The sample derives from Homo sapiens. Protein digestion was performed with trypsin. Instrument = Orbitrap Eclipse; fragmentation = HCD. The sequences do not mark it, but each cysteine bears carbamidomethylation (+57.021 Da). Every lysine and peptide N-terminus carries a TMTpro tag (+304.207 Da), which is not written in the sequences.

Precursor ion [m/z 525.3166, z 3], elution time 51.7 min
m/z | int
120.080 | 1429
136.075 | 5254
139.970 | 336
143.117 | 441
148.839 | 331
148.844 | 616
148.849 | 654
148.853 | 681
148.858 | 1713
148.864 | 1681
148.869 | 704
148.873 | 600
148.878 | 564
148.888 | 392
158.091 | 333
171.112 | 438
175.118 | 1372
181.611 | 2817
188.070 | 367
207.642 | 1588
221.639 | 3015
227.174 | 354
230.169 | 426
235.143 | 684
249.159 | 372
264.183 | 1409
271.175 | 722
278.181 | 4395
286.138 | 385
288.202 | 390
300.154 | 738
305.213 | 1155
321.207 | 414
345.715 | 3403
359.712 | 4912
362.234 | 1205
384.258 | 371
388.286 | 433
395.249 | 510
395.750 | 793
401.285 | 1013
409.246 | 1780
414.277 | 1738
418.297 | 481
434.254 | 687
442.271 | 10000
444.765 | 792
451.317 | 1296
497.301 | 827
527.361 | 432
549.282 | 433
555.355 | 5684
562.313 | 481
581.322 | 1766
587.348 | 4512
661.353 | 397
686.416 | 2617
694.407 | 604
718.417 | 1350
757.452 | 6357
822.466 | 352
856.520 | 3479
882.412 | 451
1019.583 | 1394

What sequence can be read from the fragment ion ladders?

Given a precursor m/z of 525.3166 and a charge of 3+, the neutral mass equals 1572.928 Da.

y ions read from the C-terminal end; the starting point is water plus a proton (19.018):
y1 175.118: +156.100 = R
y2 288.202: +113.084 = L/I
y3 401.285: +113.083 = L/I
y 587.348: +186.063 = possibly W, or A + D, or E + G
y 686.416: +99.068 = V
y 757.452: +71.036 = A
y 856.520: +99.068 = V
y 1019.583: +163.063 = Y
Step from the final y ion to the whole peptide (MH+): 554.35 = possibly H + L/I, after taking off the terminal +304.21

b ions: N-terminus first, starting mass one proton (1.007):
b1 442.271: +441.264 = H with the terminal +304.21
b2 555.355: +113.084 = L/I
b3 718.417: +163.062 = Y

What the steps support is HLYVAV(186.063 Da)LLR; they leave the rest open. I and L are not distinguished.

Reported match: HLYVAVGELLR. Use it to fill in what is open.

186.063 = GE (calculated 186.064)
The peptide's calculated mass is 1572.931 Da.

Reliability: 0.99
Assignments:
y1	175.12
y2	288.20
y3	401.29
y5	587.35
y6	686.42
y7	757.45
y8	856.52
y9	1019.58
b1	442.27
b1++	221.64
b2	555.36
b2++	278.18
b3	718.42
b3++	359.71
b4++	409.25
b5++	444.77
y1-NH3	158.09
y2-NH3	271.18
y3-NH3	384.26
a1	414.28
a2	527.36
int VA-CO	143.12
int VA	171.11
int LL	227.17
int VGE	286.14
int GEL	300.15
immonium Y	136.08
cleaved tag	305.21